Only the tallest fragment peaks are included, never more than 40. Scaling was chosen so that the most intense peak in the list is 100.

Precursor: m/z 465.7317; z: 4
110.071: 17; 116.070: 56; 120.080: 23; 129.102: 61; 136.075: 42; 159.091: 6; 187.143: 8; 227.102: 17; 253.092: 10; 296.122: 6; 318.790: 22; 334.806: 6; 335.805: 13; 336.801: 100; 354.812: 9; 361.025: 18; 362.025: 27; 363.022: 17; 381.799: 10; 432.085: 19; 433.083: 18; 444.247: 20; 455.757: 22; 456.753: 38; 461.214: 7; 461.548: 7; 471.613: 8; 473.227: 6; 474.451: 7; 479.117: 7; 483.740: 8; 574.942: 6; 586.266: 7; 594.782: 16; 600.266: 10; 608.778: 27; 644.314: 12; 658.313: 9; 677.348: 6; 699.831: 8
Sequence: KDEYACRVNHVTLSQP (fairly confident)
Elemental formula: C79H126N24O26S | Mass error: -1.0 ppm | Backbone bonds with an ion: 4 of 15 | Species: Homo sapiens | Neutral mass: 1858.898 Da | Order not fixed by the main ion series: K1-H10, L13-Q15
Fragment annotation:
y1: 116.070
imm. Y: 136.075
b10 2+: 608.778
y4: 444.247
b2-NH3: 227.102
imm. H: 110.071
b10-NH3 2+: 600.266
b11 2+: 658.313
b12-H2O 2+: 699.831
int. CRVN: 473.227

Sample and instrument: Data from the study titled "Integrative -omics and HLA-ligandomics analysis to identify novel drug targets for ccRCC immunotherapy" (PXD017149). In terms of species, the sample is from Homo sapiens. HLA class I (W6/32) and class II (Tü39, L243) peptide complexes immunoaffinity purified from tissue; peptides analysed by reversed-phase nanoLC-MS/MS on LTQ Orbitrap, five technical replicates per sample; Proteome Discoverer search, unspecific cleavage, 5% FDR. Experimental condition: material: tumor tissue; clinical group: clear cell renal cell carcinoma; extract: HLA class II peptides (Tü39 and L243 immunoprecipitation). The peptides went into the measurement without being digested by a protease. These are HCD spectra acquired on LTQ Orbitrap.